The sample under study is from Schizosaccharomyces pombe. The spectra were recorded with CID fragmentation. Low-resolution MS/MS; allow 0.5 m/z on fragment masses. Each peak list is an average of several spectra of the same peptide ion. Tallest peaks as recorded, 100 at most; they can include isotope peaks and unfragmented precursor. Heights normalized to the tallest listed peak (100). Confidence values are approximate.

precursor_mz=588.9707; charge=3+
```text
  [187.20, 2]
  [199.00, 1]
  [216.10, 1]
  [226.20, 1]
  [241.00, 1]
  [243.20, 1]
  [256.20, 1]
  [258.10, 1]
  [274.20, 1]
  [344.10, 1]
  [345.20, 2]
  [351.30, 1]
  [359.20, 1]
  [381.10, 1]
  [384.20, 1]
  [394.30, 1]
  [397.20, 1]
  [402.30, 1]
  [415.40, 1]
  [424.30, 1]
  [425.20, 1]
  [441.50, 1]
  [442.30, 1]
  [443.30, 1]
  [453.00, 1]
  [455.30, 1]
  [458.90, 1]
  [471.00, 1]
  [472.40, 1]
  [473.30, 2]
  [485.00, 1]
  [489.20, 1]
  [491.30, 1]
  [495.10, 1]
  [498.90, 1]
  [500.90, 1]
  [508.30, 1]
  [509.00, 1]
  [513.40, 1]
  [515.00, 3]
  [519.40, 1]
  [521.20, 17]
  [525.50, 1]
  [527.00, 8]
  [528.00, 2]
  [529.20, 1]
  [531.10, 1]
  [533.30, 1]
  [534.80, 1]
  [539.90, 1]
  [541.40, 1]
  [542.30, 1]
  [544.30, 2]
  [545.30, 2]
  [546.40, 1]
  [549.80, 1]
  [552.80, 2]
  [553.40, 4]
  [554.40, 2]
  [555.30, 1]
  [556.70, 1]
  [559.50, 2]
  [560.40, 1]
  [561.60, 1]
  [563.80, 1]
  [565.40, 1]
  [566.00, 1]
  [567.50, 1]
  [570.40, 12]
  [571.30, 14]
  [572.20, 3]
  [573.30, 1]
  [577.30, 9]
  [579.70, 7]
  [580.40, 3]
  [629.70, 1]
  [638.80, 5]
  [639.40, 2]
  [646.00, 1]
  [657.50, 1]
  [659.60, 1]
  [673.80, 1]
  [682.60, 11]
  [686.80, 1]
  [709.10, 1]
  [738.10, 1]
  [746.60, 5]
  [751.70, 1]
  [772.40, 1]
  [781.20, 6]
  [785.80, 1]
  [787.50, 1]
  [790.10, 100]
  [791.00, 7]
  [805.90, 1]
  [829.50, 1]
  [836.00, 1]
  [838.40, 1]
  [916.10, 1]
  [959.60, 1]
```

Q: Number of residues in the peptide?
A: It contains 17 residues.

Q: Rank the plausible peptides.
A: SVSQSSATTETNVKPTK
How sure: near certain, 99%

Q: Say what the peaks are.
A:
790.10	y(15)++
521.20	y(15)-H2O+++
682.60	y(13)++
527.00	y(15)+++
746.60	y(14)++
638.80	y(12)++
473.30	y(4)+
187.20	b(2)+

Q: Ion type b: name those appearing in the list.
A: b2.

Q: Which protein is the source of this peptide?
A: General negative regulator of transcription subunit 3 (not3, O13870), residues 445 to 461.

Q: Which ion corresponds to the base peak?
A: mz=790.10; ion=y(15)++; description=the last 15 residues (SQSSATTETNVKPTK), charge 2+

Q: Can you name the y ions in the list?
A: y4, y12, y13, y14 and y15.